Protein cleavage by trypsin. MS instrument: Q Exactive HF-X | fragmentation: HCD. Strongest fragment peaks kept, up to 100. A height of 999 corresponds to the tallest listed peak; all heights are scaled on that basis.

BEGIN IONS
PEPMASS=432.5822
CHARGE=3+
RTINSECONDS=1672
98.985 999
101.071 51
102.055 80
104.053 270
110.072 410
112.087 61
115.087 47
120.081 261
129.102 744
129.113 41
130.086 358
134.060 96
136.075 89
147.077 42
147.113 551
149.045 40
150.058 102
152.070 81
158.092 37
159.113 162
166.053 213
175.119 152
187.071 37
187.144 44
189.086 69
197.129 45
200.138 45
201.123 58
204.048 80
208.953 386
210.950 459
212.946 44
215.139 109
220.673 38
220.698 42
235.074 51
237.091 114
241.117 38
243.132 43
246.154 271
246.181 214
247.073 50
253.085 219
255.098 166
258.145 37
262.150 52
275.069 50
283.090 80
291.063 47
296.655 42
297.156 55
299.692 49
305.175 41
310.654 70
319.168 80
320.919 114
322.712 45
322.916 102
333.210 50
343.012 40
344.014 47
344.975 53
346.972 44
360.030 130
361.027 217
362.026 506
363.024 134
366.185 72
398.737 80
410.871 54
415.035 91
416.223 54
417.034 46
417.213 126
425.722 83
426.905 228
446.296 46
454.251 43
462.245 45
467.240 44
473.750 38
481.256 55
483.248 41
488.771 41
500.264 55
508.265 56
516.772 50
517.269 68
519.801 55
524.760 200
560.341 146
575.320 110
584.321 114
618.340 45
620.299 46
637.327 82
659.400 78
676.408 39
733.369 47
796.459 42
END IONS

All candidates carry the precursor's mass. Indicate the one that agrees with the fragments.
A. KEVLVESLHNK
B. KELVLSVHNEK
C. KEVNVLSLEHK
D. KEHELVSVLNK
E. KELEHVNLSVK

E
The b and y ions that match come to 5 for A, 5 for B, 5 for C, 9 for D and 16 for E.

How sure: confident
Matched peaks: 129.102 y1-H2O+; 147.113 y1+; 110.072 imm H; 130.086 y1-NH3+; 426.905 precursor-NH3+++; 246.181 y2+; 560.341 y5+; 417.213 b7-NH3++; 584.321 y10++; 575.320 b10++; 215.139 y4-NH3++; 425.722 b7++; 637.327 b5+; 102.055 imm E; 398.737 y7++; 319.168 b5++; 659.400 y6+; 310.654 b5-NH3++; 517.269 b9-NH3++; 500.264 b4+; 519.801 y9++; 516.772 b9-H2O++; 333.210 y3+; 446.296 y4+; 620.299 b5-NH3+; 454.251 y8-H2O++; 796.459 y7+; 483.248 b4-NH3+; 241.117 b2-NH3+; 473.750 b8-NH3++; 258.145 b2+